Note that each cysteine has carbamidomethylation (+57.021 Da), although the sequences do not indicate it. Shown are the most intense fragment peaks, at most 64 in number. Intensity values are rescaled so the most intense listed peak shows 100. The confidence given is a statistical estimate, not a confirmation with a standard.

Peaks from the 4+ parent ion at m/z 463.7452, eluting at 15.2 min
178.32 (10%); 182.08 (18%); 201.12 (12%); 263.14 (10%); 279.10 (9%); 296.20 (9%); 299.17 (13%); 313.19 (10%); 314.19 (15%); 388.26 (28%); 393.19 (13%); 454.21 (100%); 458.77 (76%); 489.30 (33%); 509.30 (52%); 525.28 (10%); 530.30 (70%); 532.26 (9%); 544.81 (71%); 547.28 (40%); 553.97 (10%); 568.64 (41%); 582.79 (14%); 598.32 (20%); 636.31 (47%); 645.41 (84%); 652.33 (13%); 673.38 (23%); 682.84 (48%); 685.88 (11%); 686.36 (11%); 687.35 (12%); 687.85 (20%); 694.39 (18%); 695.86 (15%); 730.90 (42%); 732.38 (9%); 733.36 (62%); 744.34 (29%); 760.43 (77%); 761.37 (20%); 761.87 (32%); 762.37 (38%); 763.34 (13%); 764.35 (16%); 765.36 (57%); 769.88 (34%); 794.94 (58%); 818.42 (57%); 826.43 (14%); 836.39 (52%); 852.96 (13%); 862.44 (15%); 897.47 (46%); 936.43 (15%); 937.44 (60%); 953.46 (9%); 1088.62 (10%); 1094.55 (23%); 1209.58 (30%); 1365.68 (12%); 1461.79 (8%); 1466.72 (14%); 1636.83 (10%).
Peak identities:
  652.33 y_5
  953.46 y_8 +TAE
  769.88 y_13^2
  826.43 y_14^2 +I
  393.19 z_3 +KDF
  636.31 z_5 +KD
  765.36 z_6 +E
  836.39 z_7 +A
  937.44 z_8 +T
  547.28 z_9^2 +R
  682.84 z_11^2 +RD
  733.36 z_12^2 +T
  761.87 z_13^2 +G
  818.42 z_14^2 +I
  201.12 b_2 +IS
  388.26 c_4
  489.30 c_5 +T
  645.41 c_6 +R
  760.43 c_7 +D
  458.77 c_8^2 +R
  509.30 c_9^2 +T
  1088.62 c_10 +A
  544.81 c_10^2
  673.38 c_12^2 +EK
  730.90 c_13^2 +D
  794.94 c_14^2 +K
  530.30 c_14^3
  568.64 c_15^3 +D
  764.35 y_6-NH3
  936.43 y_8-NH3
  761.37 y_13-NH3^2
  1094.55 z_9+H
  1209.58 z_10+H
  1365.68 z_11+H
  1466.72 z_12+H
  1636.83 z_14+H
  296.20 b_3-H2O
  762.37 z_13^2 isotope
Peptide: ISIGTRDRTAEKDKDF - confident, 99%
Modifications: none; Molecular formula: C78H130N24O28; Precursor mass error: +1.6 ppm; Explained intensity: 75%; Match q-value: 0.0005; Protein's organism: Homo sapiens; Precursor neutral mass: 1850.952 Da

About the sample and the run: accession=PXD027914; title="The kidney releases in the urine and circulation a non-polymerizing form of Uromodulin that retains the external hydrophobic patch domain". The sample was prepared from Homo sapiens. The sample: method: Orbitrap Fusion Lumos, chymotrypsin digest, EThcD. The digest was prepared with chymotrypsin. MS/MS fragmentation: EThcD.